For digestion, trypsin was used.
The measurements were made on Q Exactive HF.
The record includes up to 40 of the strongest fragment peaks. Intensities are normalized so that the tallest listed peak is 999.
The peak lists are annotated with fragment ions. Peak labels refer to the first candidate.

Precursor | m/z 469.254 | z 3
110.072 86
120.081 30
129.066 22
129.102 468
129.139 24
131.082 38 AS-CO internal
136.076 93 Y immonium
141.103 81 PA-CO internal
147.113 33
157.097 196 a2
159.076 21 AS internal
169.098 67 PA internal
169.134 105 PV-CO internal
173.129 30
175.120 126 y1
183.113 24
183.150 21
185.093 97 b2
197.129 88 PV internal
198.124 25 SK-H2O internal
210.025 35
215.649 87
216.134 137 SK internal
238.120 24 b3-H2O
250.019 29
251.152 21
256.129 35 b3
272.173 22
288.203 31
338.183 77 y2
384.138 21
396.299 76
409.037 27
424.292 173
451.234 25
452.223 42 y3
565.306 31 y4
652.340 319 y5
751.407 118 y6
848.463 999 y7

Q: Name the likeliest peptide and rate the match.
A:
1. SPASSKPVSINYR | 0.99